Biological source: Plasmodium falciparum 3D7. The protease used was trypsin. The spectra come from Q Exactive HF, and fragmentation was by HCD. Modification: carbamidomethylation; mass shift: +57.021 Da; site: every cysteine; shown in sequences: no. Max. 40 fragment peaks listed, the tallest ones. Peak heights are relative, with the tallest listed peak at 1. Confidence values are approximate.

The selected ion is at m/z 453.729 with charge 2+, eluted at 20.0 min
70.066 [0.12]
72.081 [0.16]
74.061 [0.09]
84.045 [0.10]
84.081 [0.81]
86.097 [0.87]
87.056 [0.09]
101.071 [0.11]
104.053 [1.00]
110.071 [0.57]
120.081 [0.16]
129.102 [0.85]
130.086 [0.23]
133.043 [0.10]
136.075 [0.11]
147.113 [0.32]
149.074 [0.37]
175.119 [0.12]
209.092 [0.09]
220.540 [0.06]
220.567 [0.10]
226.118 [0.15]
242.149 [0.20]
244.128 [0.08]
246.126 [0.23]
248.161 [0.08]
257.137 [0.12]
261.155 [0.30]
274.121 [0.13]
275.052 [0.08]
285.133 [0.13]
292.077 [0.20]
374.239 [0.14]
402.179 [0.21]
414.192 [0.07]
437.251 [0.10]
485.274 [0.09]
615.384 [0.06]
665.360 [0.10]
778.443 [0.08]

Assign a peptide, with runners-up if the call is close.
MCIQINK (firm)

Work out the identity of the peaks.
| m/z | ion |
|---|---|
| 104.053 | imm. M |
| 86.097 | imm. L/I |
| 129.102 | y1-H2O |
| 84.081 | imm. K-NH3 |
| 147.113 | y1 |
| 261.155 | y2 |
| 130.086 | y1-NH3 |
| 402.179 | CIQ internal |
| 292.077 | b2 |
| 374.239 | y3 |
| 101.071 | imm. Q |
| 133.043 | imm. C(cam) |
| 84.045 | imm. Q-NH3 |
| 87.056 | imm. N |
| 485.274 | y4-NH3 |
| 244.128 | y2-NH3 |
| 615.384 | y5 |

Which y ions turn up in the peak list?
y1, y2, y3 and y5.

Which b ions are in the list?
b2.